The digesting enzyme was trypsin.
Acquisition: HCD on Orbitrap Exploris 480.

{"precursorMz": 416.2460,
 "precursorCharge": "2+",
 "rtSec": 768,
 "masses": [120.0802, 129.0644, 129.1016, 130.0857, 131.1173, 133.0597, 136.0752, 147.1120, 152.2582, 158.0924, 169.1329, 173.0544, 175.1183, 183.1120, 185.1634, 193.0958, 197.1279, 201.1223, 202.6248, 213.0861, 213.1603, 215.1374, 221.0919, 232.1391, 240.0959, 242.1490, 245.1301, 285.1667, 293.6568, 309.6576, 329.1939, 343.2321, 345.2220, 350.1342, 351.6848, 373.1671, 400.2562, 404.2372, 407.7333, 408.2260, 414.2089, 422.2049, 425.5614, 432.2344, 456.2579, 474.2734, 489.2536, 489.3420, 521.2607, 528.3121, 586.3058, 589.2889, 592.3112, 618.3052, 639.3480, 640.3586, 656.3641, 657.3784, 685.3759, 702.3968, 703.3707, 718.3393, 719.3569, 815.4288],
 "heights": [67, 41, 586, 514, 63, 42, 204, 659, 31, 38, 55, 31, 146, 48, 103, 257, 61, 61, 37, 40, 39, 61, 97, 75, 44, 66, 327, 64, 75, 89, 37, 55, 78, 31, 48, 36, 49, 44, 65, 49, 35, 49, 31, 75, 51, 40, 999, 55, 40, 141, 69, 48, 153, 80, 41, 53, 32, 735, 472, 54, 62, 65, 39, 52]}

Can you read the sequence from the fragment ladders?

The precursor ion at m/z 416.2460 carries charge 2+, so its neutral mass is 830.477 Da.

y fragments, read from the C-terminus, starting with one water and one proton (19.018):
y1 147.1120: +128.0942 = K
y3 343.2321: +196.1201 = possibly P + V
y4 400.2562: +57.0241 = G
Going from the last y ion to the whole peptide (MH+): 431.23 = a stretch that the mass alone does not identify

b-ion ladder, read starting at the N-terminus, from a single proton (1.007):
b2 285.1667: +284.1594 = possibly Q + R
b3 432.2344: +147.0677 = F
b4 489.2536: +57.0192 = G
b5 586.3058: +97.0522 = P
b6 685.3759: +99.0701 = V
Delta (MH+ - H2O - last b): 128.10 = K

Reading, N- to C-terminus: <284.1594>FGPVK (unresolved stretches are given as masses).

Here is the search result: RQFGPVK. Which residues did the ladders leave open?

Gap 284.1594 -> RQ (284.160)
Calculated mass 830.476 Da; observed 830.477 Da.

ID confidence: probable, 95%
Peak identities:
* 120.0802 = imm F
* 129.1016 = y1-H2O
* 130.0857 = y1-NH3
* 147.1120 = y1
* 169.1329 = internal-PV-CO
* 197.1279 = internal-PV
* 245.1301 = b4^2+
* 285.1667 = b2
* 293.6568 = b5^2+
* 343.2321 = y3
* 400.2562 = y4
* 404.2372 = a3
* 407.7333 = precursor-NH3^2+
* 432.2344 = b3
* 489.2536 = b4
* 586.3058 = b5
* 657.3784 = a6
* 685.3759 = b6